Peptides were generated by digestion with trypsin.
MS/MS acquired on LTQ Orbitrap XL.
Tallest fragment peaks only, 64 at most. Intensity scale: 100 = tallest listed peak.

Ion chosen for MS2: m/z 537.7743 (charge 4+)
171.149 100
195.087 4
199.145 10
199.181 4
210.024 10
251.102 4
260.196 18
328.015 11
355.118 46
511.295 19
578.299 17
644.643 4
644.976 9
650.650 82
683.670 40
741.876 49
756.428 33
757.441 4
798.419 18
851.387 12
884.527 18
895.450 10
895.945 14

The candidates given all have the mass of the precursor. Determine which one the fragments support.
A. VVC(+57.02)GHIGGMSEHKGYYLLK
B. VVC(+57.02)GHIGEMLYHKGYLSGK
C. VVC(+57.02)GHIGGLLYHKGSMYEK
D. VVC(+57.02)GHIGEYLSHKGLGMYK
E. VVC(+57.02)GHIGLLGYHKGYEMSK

A. Matches (b and y ions) = 11 for A, 7 for B, 7 for C, 7 for D and 7 for E.

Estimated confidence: almost certain
Fragment annotation:
- 171.149: a2
- 195.087: internal GH
- 199.145: b2
- 260.196: y2
- 355.118: internal C(+57.02)GH
- 511.295: y8^2+
- 578.299: y15^3+
- 650.650: y17^3+
- 683.670: y18^3+
- 741.876: y13^2+
- 756.428: y6
- 798.419: y14^2+
- 884.527: y7
- 895.450: y16^2+
- 895.945: y16^2+ isotope